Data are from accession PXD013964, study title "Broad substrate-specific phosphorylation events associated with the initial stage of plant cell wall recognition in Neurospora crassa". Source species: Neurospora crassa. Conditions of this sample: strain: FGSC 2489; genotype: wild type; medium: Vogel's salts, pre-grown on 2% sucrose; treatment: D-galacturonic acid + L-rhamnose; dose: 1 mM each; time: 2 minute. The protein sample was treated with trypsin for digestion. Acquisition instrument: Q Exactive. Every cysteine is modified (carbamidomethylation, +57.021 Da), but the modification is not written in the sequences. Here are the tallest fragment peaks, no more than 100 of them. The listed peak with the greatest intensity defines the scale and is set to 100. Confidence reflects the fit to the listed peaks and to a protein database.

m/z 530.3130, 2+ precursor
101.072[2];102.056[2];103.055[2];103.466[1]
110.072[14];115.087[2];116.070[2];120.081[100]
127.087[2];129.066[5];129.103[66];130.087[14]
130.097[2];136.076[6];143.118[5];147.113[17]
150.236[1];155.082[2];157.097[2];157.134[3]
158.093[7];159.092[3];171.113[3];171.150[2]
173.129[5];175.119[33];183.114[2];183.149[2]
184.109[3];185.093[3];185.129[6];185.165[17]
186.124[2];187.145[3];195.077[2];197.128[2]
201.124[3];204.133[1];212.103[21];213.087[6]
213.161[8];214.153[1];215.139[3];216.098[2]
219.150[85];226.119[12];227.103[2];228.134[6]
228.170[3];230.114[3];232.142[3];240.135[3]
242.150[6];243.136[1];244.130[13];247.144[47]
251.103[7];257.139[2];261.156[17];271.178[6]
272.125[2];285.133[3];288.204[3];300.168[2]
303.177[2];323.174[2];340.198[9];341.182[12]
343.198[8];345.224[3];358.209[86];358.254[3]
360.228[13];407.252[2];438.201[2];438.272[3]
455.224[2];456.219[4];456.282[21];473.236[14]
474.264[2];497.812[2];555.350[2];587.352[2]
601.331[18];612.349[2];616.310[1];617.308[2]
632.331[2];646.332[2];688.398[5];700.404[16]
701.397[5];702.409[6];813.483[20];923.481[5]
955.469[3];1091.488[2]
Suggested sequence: FVLVKDPNK
Certainty: 0.99
Not ruled out: nothing close
Modifications: none
Error: -0.9 ppm
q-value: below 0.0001
Protein match: Eukaryotic translation initiation factor 3 subunit D (NCU07380, Q7S2I2)
Residues: 551-559
Protein's organism: Neurospora crassa
Neutral mass: 1058.611 Da
Peak assignments: imm F 120.081, y1-H2O 129.103, y1-NH3 130.087, y1 147.113, internal PN-CO 184.109, internal DP-CO 185.093, internal VL-CO 185.165, internal PN 212.103, internal DP 213.087, internal VL 213.161, a2 219.150, internal VK 228.170, y2-NH3 244.130, b2 247.144, y2 261.156, y3-H2O 340.198, y3-NH3 341.182, b6-NH3(2+) 343.198, y3 358.209, b3 360.228, y4-H2O 455.224, internal LVKD 456.282, y4 473.236, y5 601.331, y6 700.404, y7 813.483